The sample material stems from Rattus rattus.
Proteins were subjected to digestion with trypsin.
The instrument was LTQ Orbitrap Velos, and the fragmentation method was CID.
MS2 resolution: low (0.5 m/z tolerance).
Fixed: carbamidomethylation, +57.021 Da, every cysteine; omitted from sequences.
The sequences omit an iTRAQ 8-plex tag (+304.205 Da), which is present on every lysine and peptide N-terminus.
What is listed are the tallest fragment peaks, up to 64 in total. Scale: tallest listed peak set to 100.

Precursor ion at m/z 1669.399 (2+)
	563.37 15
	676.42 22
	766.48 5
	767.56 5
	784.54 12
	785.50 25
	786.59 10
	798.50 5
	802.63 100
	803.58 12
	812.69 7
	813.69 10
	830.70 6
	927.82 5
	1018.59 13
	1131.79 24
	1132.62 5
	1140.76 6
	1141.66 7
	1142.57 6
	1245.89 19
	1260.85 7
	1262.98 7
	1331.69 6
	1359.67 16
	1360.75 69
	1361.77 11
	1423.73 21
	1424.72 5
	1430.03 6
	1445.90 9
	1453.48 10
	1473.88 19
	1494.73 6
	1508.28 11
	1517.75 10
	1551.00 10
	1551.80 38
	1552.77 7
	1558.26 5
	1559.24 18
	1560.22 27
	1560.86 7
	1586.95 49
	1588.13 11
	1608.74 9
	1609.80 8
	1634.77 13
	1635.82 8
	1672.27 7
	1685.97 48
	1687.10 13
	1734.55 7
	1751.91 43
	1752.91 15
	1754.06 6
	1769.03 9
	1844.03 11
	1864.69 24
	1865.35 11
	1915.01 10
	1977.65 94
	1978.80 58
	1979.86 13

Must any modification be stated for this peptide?
No.

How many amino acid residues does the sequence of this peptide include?
The peptide is 26 residues long.

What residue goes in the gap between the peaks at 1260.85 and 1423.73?
They sit 162.88 apart, and that matches tyrosine (Y) (residue mass 163.06).

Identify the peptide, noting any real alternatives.
EEIHKDLLVTGAYEITDQSGGAGGLR (confident, 99%)

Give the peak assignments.
563.37 -> b2, 676.42 -> b3, 784.54 -> y9-H2O, 785.50 -> a4 or y9-NH3, 802.63 -> y9, 803.58 -> y9 M+1, 813.69 -> b4, 1018.59 -> y11, 1131.79 -> y12, 1132.62 -> y12 M+1, 1245.89 -> b5, 1260.85 -> y13, 1331.69 -> y23++, 1360.75 -> b6, 1361.77 -> b6 M+1, 1423.73 -> y14, 1424.72 -> y14 M+1, 1445.90 -> a7, 1473.88 -> b7, 1494.73 -> y15, 1551.80 -> y16, 1552.77 -> y16 M+1, 1586.95 -> b8, 1588.13 -> b8 M+1, 1634.77 -> y17-H2O, 1685.97 -> b9, 1687.10 -> b9 M+1, 1751.91 -> y18, 1752.91 -> y18 M+1, 1769.03 -> b10-H2O, 1844.03 -> b11, 1915.01 -> b12

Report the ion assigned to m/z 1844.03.
m/z 1844.03 = b11; the first 11 residues (EEIHKDLLVTG), charge 1+.

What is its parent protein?
Transmembrane emp24 domain-containing protein 10 (Tmed10, Q63584, Rattus norvegicus), residues 46 to 71.